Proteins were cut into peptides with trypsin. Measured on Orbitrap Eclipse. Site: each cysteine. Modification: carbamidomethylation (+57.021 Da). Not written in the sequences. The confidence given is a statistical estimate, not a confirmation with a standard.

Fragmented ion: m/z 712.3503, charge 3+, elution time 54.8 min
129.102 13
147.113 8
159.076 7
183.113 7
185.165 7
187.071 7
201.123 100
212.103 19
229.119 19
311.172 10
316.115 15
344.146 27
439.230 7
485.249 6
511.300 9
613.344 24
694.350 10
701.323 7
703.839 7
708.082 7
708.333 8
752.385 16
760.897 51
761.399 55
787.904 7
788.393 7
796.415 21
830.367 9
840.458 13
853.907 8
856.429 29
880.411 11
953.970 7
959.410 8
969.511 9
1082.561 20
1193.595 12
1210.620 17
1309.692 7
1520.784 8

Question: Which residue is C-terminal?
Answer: Lysine, symbol K.

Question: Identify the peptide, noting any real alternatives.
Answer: DLDAEAPNVQNQSEINHLK
Assignment confidence: 99%

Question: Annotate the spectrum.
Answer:
201.123 a2
761.399 y13^2 13C
760.897 y13^2
344.146 b3
796.415 y14^2
1082.561 y9
212.103 PN internal
229.119 b2
1210.620 y10
752.385 y13-17^2
316.115 DAE internal
840.458 y7
129.102 y1-18
1193.595 y10-17
311.172 PNV internal
511.300 y4
1520.784 y13
147.113 y1
439.230 PNVQ internal
953.970 y17^2
1309.692 y11
159.076 DA-28 internal
187.071 DA internal
787.904 y14-17^2

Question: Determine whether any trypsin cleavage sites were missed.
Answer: Zero.

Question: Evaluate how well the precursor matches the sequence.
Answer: The mass error is 0.0 ppm, as the calculated m/z is 712.3503.